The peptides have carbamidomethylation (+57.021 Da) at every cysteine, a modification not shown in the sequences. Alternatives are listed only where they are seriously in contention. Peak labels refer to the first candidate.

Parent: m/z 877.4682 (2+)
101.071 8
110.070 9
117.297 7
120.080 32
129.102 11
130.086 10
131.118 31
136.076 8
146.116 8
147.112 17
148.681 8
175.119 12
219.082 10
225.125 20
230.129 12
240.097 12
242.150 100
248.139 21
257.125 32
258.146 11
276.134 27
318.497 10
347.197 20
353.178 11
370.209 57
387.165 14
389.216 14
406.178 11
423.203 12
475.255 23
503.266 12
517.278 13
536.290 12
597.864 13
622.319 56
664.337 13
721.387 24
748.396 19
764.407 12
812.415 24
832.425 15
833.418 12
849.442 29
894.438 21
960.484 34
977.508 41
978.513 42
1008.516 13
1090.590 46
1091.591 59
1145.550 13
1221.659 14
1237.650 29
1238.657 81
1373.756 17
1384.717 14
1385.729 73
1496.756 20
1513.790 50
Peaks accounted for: 147.11 [y1]; 347.20 [y3]; 475.26 [y4]; 622.32 [y5]; 721.39 [y6]; 849.44 [y7]; 977.51 [y8]; 1090.59 [y9]; 1237.65 [y10]; 1384.72 [y11]; 242.15 [b2]; 370.21 [b3]; 517.28 [b4]; 664.34 [b5]; 129.10 [y1-H2O]; 130.09 [y1-NH3]; 258.15 [y2-H2O]; 832.43 [y7-NH3]; 960.48 [y8-NH3]; 748.40 [y12-NH3^2+]; 812.42 [y13-NH3^2+]; 225.13 [b2-NH3]; 353.18 [b3-NH3]; 248.14 [QF-CO internal]; 257.13 [QQ internal]; 276.13 [QF internal]; 389.22 [FIQ internal]; 423.20 [QFF internal]; 536.29 [QFFI internal]; 101.07 [imm Q]; 120.08 [imm F]; 978.51 [y8 isotope]; 1091.59 [y9 isotope]
Best candidate: LQQFFIQQVFQAEK
Confidence: high
Mods: none
Molecular formula: C83H124N20O22
Theoretical neutral mass: 1752.9199 Da
Error: +1.1 ppm
Intensity explained: 64%
Protein match: Myosin H (TGME49_243250, A0A125YQD4)
Residues: 482-495
Organism: Toxoplasma gondii

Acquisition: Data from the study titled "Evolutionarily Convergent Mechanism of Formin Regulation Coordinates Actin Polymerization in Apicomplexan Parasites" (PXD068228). The sample analysed here came from Toxoplasma gondii ME49. Peptides were produced with trypsin as the protease. What were the spectra measured on? Orbitrap Eclipse.